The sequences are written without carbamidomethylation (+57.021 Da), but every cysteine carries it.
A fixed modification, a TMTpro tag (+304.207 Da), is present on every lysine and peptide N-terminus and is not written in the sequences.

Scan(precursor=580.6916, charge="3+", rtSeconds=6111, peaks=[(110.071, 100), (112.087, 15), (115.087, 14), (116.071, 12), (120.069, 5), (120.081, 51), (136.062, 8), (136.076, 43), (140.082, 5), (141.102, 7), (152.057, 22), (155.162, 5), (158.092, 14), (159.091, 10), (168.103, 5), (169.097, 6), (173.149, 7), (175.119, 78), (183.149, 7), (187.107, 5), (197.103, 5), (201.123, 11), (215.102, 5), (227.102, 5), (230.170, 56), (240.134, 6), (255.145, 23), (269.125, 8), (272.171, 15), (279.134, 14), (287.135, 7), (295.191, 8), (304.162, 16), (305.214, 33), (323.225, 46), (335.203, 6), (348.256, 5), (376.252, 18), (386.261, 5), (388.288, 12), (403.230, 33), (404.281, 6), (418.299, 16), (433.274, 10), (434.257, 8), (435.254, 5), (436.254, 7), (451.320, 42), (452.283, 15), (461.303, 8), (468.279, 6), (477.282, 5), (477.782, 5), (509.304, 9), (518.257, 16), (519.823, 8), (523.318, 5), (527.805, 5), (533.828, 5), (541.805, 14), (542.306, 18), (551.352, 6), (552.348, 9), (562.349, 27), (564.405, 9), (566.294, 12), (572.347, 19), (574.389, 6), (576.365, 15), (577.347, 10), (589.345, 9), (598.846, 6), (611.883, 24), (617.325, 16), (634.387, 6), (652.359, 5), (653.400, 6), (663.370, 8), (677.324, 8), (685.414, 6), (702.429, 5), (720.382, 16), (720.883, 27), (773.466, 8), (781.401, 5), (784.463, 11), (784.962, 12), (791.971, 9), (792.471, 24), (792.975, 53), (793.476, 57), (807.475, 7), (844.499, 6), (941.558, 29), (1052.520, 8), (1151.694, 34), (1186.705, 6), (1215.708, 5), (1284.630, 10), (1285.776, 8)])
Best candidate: AGRPLPAALAFVPR (0.99)
Mods: only the fixed ones | Chemical formula: C75[13C]7H135N21[15N]2O18 | Calculated monoisotopic mass: 1739.0531 Da | Error: -0.1 ppm | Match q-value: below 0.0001 | Precursor neutral mass: 1739.053 Da
Fragment ions: y1 = 175.12 | y2 = 272.17 | y5 = 589.35 | y6 = 702.43 | y7 = 773.47 | y8 = 844.50 | y9 = 941.56 | y11 = 1151.69 | b1 = 376.25 | b2 = 433.27 | b3(2+) = 295.19 | b8(2+) = 519.82 | b9(2+) = 576.37 | b10(2+) = 611.88 | b11(2+) = 685.41 | y1-NH3 = 158.09 | y2-NH3 = 255.15 | b3-NH3 = 572.35 | b4-NH3(2+) = 335.20 | a1 = 348.26 | PAA internal = 240.13 | Imm-R-NH3 = 112.09 | Imm-F = 120.08 | cleaved tag = 305.21

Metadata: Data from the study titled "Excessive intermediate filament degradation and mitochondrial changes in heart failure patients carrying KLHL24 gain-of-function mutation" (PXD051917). Organism of origin: Homo sapiens. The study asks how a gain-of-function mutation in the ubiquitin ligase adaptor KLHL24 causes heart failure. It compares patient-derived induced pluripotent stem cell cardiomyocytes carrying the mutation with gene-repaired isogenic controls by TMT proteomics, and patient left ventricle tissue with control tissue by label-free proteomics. Protease used: trypsin. The mass spectrometer used was Orbitrap Exploris 480, with HCD as the fragmentation method.